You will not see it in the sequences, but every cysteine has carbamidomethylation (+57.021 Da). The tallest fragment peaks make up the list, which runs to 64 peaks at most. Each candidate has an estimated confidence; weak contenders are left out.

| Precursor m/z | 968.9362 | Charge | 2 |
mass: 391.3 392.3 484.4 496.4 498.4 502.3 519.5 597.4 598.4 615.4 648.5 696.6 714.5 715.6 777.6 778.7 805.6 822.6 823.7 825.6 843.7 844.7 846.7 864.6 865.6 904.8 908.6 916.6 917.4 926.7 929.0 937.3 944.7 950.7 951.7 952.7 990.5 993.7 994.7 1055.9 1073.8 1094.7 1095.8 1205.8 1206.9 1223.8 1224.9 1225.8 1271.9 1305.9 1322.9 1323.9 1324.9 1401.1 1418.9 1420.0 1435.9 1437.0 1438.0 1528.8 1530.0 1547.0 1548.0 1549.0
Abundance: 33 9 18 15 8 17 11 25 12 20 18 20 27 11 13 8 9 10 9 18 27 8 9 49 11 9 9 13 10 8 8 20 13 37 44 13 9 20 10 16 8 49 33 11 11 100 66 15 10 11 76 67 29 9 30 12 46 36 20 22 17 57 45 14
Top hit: TEGDVIVESETEEQPM(ox)K [high, 98%]
Modified residues: oxidation on M16
Calculated monoisotopic mass: 1935.8619 Da
Error: -2.1 ppm
Matched intensity: 67%
Bonds covered: 8 of 16
From protein: DNA-binding protein HU (TS59_0996, A0AAE2EIL6)
Neutral mass: 1935.858 Da
Order not shown by the fragments: T1-V5, S9-T11, P15-K17
Assignments: 391.3 (y3 +PM(ox)K), 519.5 (y4 +Q), 648.5 (y5 +E), 777.6 (y6 +E), 1094.7 (y9 +SET), 1223.8 (y10 +E), 1322.9 (y11 +V), 1435.9 (y12 +I), 502.3 (b5), 615.4 (b6 +I), 714.5 (b7 +V), 843.7 (b8 +E), 1418.9 (b13), 1547.0 (b14 +Q), 1205.8 (y10-H2O), 484.4 (b5-H2O), 597.4 (b6-H2O), 696.6 (b7-H2O), 1271.9 (b12-H2O), 1528.8 (b14-H2O), 825.6 (b8-H2O or y14²⁺), 392.3 (y3 iso1), 598.4 (b6-H2O iso1), 715.6 (b7 iso1), 778.7 (y6 iso1), 844.7 (b8 iso1), 1095.8 (y9 iso1), 1224.9 (y10 iso1), 1323.9 (y11 iso1), 1420.0 (b13 iso1), 1437.0 (y12 iso1), 1530.0 (b14-H2O iso1), 1548.0 (b14 iso1)

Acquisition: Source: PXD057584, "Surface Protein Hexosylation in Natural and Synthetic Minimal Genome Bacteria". Species listed for the study: Mycoplasmoides genitalium G37 and Mycoplasma mycoides subsp. capri str. GM12. The study tests whether the surface protein hexosylation system, which uses hexoses cleaved from exogenous oligosaccharides, is conserved in minimal-genome mycoplasmas, including the synthetic minimal bacterium JCVI-Syn3A. Membrane-enriched proteins were digested and analysed by LC-MS/MS to find hexosylated peptides and sites. Sample details: strain: JCVI-Syn3A; material: membrane-enriched cell fraction; genotype: synthetic minimal genome; medium: SP4 medium with 3 mg/mL maltose; time: stationary phase; extract: trypsin/Lys-C digest, C18 cleanup. Enzyme: trypsin. Source instrument: LTQ Orbitrap Velos Pro. Low-resolution MS/MS; allow 0.5 m/z on fragment masses.